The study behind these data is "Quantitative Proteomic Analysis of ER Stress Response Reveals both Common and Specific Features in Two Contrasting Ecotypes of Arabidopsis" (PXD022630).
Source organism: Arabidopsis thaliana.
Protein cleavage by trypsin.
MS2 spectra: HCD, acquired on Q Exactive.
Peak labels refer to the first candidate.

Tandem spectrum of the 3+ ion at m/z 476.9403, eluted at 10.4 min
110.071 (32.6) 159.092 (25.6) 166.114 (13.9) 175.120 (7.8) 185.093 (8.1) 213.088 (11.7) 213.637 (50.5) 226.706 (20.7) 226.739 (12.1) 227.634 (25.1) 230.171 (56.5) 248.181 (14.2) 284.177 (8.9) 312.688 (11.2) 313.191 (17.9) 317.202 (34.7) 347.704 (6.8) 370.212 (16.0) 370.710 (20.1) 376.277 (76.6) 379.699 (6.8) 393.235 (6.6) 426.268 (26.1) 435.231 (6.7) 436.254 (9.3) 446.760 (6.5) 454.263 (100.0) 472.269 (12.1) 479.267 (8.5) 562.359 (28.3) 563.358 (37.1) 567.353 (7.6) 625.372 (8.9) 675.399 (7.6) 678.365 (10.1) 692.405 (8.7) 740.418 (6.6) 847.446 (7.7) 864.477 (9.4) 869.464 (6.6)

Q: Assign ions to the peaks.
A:
ion	m/z
y1	376.277
y2	562.359
b1	317.202
b2	454.263
b2++	227.634
b3	567.353
b3++	284.177
b4++	312.688
y6-H2O++	479.267
b2-H2O	436.254
a2	426.268
imm(H)	110.071
imm(W)	159.092
cleaved tag	230.171

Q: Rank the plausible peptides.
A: (tmt)-SHLGNEWK(tmt) - 0.99

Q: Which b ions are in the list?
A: b1, b2, b3 and b4.

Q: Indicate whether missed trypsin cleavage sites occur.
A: No.

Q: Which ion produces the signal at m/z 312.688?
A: For m/z 312.688, the assignment is b4++: the first 4 residues (SHLG), charge 2+.